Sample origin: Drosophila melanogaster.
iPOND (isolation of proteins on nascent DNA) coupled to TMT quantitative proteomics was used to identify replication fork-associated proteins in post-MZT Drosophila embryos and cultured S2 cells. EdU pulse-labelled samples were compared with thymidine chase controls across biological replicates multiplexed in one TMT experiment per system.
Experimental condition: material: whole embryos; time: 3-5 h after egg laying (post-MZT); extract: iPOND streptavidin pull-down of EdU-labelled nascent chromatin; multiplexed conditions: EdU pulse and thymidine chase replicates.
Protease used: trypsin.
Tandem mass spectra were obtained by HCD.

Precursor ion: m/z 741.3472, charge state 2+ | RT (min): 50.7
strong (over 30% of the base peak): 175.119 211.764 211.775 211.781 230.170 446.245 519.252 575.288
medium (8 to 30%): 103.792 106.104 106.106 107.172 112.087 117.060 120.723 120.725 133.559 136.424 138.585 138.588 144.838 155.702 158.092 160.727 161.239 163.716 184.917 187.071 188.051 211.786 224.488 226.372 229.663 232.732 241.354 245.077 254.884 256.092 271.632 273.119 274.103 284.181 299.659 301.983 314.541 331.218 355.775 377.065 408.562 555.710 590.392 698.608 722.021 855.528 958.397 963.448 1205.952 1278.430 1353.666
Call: (+229.16)-TDEVSSDASADR
P(correct): 90%
Modified residues: a TMT 6/10/11-plex tag on the N-terminus
Theoretical neutral mass: 1480.6844 Da
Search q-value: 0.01
Stretches of unproven order: V4-D7, A8-D11
What each peak is:
175.119  y1
230.170  whole tag
519.252  y5
446.245  b2
575.288  b3
158.092  y1-NH3
273.119  y2-NH3
331.218  b1
963.448  b7
256.092  internal-SDA-H2O
112.087  R-NH3 immonium
274.103  internal-SDA